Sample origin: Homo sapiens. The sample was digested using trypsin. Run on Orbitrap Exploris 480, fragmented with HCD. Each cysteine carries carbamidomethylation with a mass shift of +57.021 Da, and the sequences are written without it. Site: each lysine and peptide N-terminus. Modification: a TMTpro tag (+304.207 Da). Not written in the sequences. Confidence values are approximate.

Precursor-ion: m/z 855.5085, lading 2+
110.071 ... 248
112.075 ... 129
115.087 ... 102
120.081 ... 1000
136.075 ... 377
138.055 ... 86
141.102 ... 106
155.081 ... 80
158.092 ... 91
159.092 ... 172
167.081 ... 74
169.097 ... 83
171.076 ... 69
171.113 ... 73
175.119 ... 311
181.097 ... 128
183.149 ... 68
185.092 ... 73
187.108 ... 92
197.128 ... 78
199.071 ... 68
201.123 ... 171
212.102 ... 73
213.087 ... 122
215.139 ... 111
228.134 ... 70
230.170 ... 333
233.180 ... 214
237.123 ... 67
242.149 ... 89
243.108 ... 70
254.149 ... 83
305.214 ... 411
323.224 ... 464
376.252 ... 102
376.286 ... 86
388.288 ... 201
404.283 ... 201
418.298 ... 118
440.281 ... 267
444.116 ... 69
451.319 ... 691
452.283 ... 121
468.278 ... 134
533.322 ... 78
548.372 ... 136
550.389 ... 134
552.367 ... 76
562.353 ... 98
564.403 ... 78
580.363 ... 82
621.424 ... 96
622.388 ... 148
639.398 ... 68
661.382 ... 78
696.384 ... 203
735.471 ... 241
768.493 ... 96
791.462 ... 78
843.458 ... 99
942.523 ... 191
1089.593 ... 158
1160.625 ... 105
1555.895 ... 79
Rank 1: YLDFVFAVK (confidence 99%)
PTMs: only the fixed ones
Molecular formula: C72[13C]14H130N12[15N]4O19
Precursor error: -1.4 ppm
Explained intensity: 39%
Protein: Lysosome-associated membrane glycoprotein 2 (LAMP2, P13473)
Species: Homo sapiens
Stretches of unproven order: L2-D3
Annotated peaks: imm(F) (120.081) | imm(Y) (136.075) | cleaved tag (305.214) | a1 (440.281) | y1 (451.319) | b1 (468.278) | y2 (550.389) | y3 (621.424) | b3 (696.384) | y4 (768.493) | b4 (843.458) | b5 (942.523) | b6 (1089.593) | b7 (1160.625)